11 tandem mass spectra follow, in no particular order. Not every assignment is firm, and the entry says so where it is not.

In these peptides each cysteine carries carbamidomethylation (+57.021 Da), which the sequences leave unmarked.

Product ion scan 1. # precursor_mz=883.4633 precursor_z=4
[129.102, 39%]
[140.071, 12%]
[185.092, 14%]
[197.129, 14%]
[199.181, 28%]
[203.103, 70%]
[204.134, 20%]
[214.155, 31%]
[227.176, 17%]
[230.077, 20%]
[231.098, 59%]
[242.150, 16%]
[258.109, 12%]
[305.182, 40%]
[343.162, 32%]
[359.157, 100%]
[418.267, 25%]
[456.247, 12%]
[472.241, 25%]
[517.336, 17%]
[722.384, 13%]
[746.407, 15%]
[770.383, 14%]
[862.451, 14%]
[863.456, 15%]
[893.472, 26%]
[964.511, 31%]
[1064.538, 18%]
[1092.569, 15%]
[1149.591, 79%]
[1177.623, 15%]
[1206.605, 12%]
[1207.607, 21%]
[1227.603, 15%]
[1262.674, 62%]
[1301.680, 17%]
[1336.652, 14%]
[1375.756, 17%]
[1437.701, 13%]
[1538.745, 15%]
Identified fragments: none
Leading candidate: none found

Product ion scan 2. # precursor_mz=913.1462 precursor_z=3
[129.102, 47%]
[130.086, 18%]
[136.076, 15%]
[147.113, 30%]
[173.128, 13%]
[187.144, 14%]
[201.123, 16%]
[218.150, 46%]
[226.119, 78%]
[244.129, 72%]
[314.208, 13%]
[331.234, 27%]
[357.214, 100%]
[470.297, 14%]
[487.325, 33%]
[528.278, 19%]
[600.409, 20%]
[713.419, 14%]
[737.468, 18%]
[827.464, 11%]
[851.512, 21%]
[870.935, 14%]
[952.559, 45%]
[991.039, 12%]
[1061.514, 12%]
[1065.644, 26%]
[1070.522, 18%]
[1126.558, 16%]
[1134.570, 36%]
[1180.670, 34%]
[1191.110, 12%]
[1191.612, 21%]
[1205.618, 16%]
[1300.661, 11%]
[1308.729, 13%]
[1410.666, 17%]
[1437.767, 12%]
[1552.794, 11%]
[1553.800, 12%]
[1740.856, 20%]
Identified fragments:
147.11,y1 +K
218.15,y2 +A
331.23,y3 +I
487.33,y5 +GV
600.41,y6 +L
737.47,y7 +H
851.51,y8 +N
952.56,y9 +T
1065.64,y10 +L
1180.67,y11 +D
1308.73,y12 +Q
1437.77,y13 +E
1552.79,y14 +D
1740.86,y16 +GM
870.94,y16++
1070.52,y20++
1134.57,y21++ +K
1191.11,y22++ +I
129.10,y1-H2O
130.09,y1-NH3
201.12,y2-NH3
314.21,y3-NH3
470.30,y5-NH3
1061.51,y20-H2O++
244.13,int KD
357.21,int IKD
1191.61,y22++ isotope
1553.80,y14 isotope
Leading candidate: [Acetyl]-SILIKDNGIGMDEQDLTNHLGVIAK via the M+1 peak - 0.95; alternatively [Acetyl]-SILIKDN[Deamidated]GIGMDEQDLTNHLGVIAK - 0.05
The extra dalton could be deamidation or an isotope peak.
Modifications: acetylation on the N-terminus
Intensity explained: 77%
Backbone bonds with an ion: 17 of 24

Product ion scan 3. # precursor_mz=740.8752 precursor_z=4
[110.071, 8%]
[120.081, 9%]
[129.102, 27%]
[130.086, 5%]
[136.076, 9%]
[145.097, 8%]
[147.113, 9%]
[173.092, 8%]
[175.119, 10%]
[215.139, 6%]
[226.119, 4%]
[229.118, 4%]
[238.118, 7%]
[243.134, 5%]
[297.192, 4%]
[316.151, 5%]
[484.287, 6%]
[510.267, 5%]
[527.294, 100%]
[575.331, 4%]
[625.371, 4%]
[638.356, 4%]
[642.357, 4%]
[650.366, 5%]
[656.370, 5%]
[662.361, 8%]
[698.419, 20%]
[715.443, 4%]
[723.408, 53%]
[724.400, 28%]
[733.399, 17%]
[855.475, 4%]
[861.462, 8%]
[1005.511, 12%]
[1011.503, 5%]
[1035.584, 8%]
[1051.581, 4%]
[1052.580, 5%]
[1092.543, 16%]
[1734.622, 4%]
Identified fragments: none
Leading candidate: unidentified

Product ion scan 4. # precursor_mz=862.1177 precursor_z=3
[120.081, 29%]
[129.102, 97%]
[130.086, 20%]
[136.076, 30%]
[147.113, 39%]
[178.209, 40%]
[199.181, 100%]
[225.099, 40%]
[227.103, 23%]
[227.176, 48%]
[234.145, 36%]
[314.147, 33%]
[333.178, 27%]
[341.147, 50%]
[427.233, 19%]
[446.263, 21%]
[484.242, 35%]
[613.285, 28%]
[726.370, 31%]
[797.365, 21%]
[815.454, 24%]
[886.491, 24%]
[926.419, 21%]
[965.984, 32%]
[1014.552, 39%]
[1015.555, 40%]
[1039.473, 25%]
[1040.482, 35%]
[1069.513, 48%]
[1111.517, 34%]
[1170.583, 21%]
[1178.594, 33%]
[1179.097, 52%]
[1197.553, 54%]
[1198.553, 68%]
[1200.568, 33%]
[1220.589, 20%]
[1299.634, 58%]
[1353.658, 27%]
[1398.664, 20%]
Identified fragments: none
Leading candidate: no confident match

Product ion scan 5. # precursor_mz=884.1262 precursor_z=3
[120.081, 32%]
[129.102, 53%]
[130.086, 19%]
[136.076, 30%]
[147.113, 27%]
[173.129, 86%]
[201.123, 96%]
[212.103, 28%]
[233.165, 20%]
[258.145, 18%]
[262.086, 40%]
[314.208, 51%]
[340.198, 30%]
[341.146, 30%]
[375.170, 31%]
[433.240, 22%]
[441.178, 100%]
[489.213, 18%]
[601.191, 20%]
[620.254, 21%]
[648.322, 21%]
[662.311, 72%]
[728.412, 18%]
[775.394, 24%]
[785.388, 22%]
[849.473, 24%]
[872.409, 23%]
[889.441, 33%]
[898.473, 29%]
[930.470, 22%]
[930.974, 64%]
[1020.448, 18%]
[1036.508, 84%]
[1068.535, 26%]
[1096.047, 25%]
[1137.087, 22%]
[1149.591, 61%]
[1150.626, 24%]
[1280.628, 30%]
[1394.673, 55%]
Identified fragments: none
Leading candidate: unidentified

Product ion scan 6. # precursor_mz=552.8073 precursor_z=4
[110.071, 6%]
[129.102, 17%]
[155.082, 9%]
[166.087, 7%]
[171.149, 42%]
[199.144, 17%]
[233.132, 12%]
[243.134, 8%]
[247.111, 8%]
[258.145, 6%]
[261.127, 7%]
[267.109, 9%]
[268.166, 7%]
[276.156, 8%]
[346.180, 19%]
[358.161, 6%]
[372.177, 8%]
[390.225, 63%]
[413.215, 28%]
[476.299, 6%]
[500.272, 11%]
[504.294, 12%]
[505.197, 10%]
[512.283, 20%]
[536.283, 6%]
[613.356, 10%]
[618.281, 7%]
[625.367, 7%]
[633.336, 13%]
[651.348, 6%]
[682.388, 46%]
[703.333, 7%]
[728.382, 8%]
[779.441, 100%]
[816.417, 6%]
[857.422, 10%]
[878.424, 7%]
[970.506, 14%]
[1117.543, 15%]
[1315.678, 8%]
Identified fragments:
276.16,y2 +EK
413.22,y3 +H
512.28,y4 +V
625.37,y5 +I
682.39,y6 +G
779.44,y7 +P
390.23,y7++
199.14,b2 +VV
346.18,b3 +M[Oxidation]
703.33,b6 +LED
816.42,b7 +I
1315.68,b11
129.10,y1-H2O
258.15,y2-H2O
171.15,a2
155.08,int PG
233.13,int M[Oxidation]L-CO
243.13,int LE
247.11,int VM[Oxidation]
261.13,int M[Oxidation]L
267.11,int HE
268.17,int IPG
358.16,int LED
372.18,int LEE
500.27,int KLEE
504.29,int PGIVH
505.20,int M[Oxidation]LED
633.34,int PGIVHE
110.07,H immonium
Leading candidate: VVM[Oxidation]LEDIKLEEIPGIVHEK via the M+1 peak - 0.99
Modifications: oxidation on M3
Intensity explained: 84%
Backbone bonds with an ion: 11 of 18

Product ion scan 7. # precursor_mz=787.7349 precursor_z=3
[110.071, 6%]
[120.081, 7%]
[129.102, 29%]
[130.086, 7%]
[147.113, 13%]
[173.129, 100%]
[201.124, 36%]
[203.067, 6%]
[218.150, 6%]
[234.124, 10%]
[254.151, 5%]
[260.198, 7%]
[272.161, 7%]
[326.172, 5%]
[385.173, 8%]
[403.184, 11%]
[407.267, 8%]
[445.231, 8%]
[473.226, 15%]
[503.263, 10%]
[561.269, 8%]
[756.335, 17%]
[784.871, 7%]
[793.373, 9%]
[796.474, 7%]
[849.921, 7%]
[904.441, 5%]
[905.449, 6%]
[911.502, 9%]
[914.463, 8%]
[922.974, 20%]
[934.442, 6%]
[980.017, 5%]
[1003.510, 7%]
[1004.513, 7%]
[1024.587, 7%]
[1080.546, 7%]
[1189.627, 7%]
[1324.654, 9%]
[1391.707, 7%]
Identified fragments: none
Leading candidate: no confident match

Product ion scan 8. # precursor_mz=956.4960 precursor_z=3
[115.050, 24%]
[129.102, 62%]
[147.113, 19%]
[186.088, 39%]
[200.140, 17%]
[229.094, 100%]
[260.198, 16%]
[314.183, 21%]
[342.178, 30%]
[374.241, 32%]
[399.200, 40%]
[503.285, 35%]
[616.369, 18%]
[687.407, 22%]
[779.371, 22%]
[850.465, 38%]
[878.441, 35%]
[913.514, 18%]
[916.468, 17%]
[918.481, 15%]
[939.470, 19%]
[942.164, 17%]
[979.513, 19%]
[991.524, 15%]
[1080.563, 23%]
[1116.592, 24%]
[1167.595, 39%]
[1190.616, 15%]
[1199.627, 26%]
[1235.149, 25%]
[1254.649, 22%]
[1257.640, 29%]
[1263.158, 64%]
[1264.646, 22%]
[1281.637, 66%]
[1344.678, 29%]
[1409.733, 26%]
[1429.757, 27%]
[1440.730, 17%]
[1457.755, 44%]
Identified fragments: none
Leading candidate: none found

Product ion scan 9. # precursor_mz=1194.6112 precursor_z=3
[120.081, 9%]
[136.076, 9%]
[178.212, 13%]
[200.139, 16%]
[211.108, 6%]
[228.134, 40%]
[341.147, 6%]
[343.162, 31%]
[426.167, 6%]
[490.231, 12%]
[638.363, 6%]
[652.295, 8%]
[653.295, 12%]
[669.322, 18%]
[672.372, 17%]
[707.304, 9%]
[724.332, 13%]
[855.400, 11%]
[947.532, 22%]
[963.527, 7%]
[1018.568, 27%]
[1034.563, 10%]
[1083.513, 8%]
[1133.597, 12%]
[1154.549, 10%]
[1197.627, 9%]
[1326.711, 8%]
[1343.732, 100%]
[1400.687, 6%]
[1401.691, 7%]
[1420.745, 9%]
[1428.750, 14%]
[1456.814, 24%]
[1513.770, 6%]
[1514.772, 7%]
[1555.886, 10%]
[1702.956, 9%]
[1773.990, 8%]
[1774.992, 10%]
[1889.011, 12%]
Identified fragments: none
Leading candidate: not identified

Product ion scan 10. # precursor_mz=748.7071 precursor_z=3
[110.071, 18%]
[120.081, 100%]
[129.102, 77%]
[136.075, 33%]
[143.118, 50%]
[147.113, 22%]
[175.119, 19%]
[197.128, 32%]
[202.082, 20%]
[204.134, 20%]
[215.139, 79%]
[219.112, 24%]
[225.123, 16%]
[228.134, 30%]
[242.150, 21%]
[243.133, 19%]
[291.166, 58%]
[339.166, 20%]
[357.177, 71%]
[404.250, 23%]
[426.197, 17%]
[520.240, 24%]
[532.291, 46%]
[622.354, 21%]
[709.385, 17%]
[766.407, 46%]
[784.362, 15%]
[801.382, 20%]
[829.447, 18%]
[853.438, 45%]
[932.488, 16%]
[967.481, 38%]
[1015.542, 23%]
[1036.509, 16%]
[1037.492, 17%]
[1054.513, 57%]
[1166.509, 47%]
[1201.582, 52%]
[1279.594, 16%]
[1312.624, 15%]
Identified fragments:
147.11,y1 +K
204.13,y2 +G
291.17,y3 +S
404.25,y4 +I
622.35,y6 +AF
709.39,y7 +S
766.41,y8 +G
853.44,y9 +S
967.48,y10 +N
1054.51,y11 +S
1201.58,y12 +F
243.13,b2 +EI
357.18,b3 +N
801.38,b7
129.10,y1-H2O
1036.51,y11-H2O
1037.49,y11-NH3
1312.62,y13-NH3
225.12,b2-H2O
339.17,b3-H2O
426.20,b4-H2O
215.14,a2
202.08,int NS
219.11,int AF
228.13,int IN
242.15,int IQ
120.08,F immonium
Leading candidate: EINSPIM[Oxidation]IQFSNSGSAFISGK via the M+1 peak - 0.99
Modifications: oxidation on M7
Intensity explained: 73%
Backbone bonds with an ion: 14 of 20

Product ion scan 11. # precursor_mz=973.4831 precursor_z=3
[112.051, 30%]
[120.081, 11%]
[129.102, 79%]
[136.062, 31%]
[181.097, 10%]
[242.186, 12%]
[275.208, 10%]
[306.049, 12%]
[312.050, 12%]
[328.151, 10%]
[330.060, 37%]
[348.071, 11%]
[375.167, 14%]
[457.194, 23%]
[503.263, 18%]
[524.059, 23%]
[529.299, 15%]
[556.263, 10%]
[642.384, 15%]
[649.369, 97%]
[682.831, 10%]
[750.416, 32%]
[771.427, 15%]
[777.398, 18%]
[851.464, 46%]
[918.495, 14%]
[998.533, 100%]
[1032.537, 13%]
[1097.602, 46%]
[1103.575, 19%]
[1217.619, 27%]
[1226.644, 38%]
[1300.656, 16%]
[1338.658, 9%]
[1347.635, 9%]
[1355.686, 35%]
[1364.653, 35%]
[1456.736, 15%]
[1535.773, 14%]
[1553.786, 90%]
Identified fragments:
275.21,y2 +KK
649.37,y5 +PNY
750.42,y6 +T
851.46,y7 +T
998.53,y8 +F
1097.60,y9 +V
1226.64,y10 +E
1355.69,y11 +E
1456.74,y12 +T
1553.79,y13 +P
777.40,y13++
242.19,b2 +IK
529.30,b5 +GTE
642.38,b6 +I
771.43,b7 +E
918.50,b8 +F
1032.54,b9 +N
1103.58,b10 +A
1217.62,b11 +N
1364.65,b12 +M[Oxidation]
682.83,b12++
129.10,y1-H2O
1535.77,y13-H2O
1300.66,b12-CH4SO
1347.64,b12-NH3
328.15,int PTE
375.17,int PNY
457.19,int PTEE
503.26,int PNYK
556.26,int PTEEV
120.08,F immonium
Leading candidate: IKGTEIEFNANM[Oxidation]PTEEVFTTPNYKK via the M+1 peak - 0.99
Modifications: oxidation on M12
Intensity explained: 84%
Backbone bonds with an ion: 18 of 24

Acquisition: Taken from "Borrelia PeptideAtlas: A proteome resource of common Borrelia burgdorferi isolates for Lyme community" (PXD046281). The biological material was derived from Borreliella burgdorferi.